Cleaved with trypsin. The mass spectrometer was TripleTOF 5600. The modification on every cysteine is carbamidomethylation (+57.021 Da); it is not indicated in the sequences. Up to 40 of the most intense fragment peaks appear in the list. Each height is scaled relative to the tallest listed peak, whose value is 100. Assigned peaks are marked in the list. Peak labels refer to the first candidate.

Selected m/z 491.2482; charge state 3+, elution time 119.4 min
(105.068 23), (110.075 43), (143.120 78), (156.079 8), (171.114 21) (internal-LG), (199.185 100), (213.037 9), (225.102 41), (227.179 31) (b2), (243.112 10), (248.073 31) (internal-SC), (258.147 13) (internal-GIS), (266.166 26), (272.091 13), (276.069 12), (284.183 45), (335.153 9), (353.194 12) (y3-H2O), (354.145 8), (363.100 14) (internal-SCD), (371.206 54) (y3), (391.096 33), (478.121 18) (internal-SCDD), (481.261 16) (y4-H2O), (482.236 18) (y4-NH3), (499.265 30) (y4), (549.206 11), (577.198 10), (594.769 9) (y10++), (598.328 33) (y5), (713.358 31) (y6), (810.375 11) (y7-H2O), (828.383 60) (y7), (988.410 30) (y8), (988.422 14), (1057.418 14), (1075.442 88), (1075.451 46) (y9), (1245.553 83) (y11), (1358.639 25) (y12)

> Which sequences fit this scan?
LLGISCDDVQSHK (probable, 90%)

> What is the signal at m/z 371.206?
m/z 371.206 is identified as y3, representing the last 3 residues (SHK), charge 1+.

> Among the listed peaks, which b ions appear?
b2.

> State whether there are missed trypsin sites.
The peptide contains none.